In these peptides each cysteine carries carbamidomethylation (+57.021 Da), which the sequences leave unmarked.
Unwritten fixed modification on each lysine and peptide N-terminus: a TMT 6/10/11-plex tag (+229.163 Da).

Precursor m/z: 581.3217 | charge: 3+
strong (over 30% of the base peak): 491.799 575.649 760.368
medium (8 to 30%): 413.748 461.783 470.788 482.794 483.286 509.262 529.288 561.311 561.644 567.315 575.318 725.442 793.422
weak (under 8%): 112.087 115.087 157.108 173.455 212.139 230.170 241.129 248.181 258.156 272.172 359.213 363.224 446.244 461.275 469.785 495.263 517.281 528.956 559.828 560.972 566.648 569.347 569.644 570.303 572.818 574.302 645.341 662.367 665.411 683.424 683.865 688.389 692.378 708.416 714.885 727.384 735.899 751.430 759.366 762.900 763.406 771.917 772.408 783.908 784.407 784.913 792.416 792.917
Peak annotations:
272.172	y2
725.442	y6
363.224	y6^2+
491.799	y8^2+
692.378	y13^2+
359.213	b1
446.244	b2
517.281	b3
574.302	b4
645.341	b5
760.368	b6
509.262	b8^2+
735.899	b12^2+
157.108	y1-18
708.416	y6-17
482.794	y8-18^2+
483.286	y8-17^2+
683.865	y13-17^2+
727.384	b12-17^2+
575.318	precursor-18^3+
575.649	precursor-17^3+
258.156	internal-TR
112.087	imm. R-17
230.170	tag ion
Sequence: ESAGADTRPTVRPR
Reliability: 99%
Mods: only the fixed ones | Calculated mass: 1740.9434 Da | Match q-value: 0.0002 | Protein match: NADH dehydrogenase [ubiquinone] iron-sulfur protein 3, mitochondrial (NDUFS3, O75489) | Location: 37-50 | Organism: Homo sapiens | Precursor neutral mass: 1740.943 Da | Order not fixed by the main ion series: T7-R8, P9-R12, P13-R14

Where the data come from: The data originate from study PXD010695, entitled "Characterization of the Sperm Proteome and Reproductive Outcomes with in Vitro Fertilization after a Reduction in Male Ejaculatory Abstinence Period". Source species: Homo sapiens. Experimental condition: material: sperm from semen; clinical group: normal. Digestion was done with trypsin. MS instrument: Orbitrap Fusion | fragmentation: HCD.